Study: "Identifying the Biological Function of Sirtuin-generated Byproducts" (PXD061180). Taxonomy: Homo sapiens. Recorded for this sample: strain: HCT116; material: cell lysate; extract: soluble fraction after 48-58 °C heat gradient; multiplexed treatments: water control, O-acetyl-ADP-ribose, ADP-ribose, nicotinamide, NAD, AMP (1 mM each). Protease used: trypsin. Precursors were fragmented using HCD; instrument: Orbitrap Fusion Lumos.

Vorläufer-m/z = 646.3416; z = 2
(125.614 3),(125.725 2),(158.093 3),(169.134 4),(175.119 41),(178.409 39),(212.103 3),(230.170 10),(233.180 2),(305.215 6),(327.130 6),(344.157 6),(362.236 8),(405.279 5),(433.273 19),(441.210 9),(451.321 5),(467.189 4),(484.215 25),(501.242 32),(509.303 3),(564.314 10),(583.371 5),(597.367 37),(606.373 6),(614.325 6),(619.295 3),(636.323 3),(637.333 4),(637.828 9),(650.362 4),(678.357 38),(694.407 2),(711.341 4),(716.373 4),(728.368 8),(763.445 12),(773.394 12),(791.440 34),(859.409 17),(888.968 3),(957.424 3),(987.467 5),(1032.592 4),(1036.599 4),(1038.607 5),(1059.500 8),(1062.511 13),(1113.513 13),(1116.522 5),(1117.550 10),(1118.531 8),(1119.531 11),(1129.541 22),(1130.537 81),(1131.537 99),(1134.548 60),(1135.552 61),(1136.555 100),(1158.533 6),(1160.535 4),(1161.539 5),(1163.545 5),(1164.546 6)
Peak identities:
| m/z | ion |
|---|---|
| 175.119 | y1 |
| 501.242 | y5 |
| 614.325 | y6 |
| 728.368 | y7 |
| 859.409 | y8 |
| 433.273 | b1 |
| 564.314 | b2 |
| 678.357 | b3 |
| 791.440 | b4 |
| 158.093 | y1-NH3 |
| 484.215 | y5-NH3 |
| 711.341 | y7-NH3 |
| 405.279 | a1 |
| 650.362 | a3 |
| 763.445 | a4 |
| 637.333 | p-H2O++ |
| 637.828 | p-NH3++ |
| 212.103 | internal PGG |
| 327.130 | internal PGGD |
| 305.215 | tag ion |
Top hit: [+304.2071]-QMNIPGGDR (very strong)
PTMs: a TMTpro tag on the N-terminus
Calculated mass: 1290.6675 Da
Mass error: +0.9 ppm
Backbone bonds with an ion: 5 of 8
Source protein: Testin (TES, Q9UGI8)
Order not shown by the fragments: P5-D8